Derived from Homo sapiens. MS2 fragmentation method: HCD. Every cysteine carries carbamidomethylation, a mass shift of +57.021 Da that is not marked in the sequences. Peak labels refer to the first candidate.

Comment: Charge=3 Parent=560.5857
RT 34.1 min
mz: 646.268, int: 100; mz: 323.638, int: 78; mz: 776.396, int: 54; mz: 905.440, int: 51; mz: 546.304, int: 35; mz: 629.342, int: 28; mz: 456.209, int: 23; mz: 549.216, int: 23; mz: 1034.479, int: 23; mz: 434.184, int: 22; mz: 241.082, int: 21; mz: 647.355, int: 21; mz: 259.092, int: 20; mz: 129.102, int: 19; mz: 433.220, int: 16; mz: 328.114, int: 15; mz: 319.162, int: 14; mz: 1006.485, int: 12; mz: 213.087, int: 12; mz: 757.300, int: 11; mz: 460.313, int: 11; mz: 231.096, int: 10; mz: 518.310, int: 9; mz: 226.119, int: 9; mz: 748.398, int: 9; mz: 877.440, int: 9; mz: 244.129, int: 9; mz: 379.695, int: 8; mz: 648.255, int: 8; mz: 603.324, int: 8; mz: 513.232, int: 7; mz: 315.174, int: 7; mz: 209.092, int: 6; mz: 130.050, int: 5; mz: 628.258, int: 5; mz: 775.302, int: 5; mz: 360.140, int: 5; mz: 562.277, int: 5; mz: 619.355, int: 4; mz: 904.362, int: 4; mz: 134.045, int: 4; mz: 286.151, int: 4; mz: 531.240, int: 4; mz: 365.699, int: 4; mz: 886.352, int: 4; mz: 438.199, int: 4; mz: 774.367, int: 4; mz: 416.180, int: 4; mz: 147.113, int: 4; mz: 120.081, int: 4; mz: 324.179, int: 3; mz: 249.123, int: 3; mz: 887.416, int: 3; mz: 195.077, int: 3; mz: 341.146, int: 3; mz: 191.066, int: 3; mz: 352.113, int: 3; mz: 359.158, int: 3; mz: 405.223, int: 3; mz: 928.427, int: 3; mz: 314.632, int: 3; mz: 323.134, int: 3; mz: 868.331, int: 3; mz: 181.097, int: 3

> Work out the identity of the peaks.
134.045 = y(1) +D | 191.066 = y(2) +G | 319.162 = y(3) +K | 434.184 = y(4) +D | 549.216 = y(5) +D | 646.268 = y(6) +P | 323.638 = y(6)++ | 904.362 = y(8) +EE | 286.151 = b(2) +RE | 433.220 = b(3) +F | 546.304 = b(4) +L | 647.355 = b(5) +T | 324.179 = b(5)++ | 776.396 = b(6) +E | 905.440 = b(7) +E | 1034.479 = b(8) +E | 416.180 = y(4)-H2O | 628.258 = y(6)-H2O | 314.632 = y(6)-H2O++ | 757.300 = y(7)-H2O | 886.352 = y(8)-H2O | 629.342 = b(5)-H2O | 315.174 = b(5)-H2O++ | 379.695 = b(6)-H2O++ | 405.223 = a(3) | 518.310 = a(4) | 619.355 = a(5) | 748.398 = a(6) | 877.440 = a(7) | 1006.485 = a(8) | 213.087 = int PD | 231.096 = int TE | 241.082 = int EE-H2O | 244.129 = int DK | 259.092 = int EE | 328.114 = int PDD | 359.158 = int DDK | 360.140 = int TEE | 456.209 = int PDDK | 513.232 = int PDDKG | 120.081 = immonium F

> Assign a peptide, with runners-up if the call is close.
REFLTEEEPDDKGD
Reliability: 0.99

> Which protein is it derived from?
Cyclin-dependent kinase 8 (CDK8, P49336), residues 356 to 369.

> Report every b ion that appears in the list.
b2, b3, b4, b5, b6, b7 and b8.

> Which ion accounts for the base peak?
The peak at m/z 646.268 comes from y(6), that is, the last 6 residues (PDDKGD), charge 1+.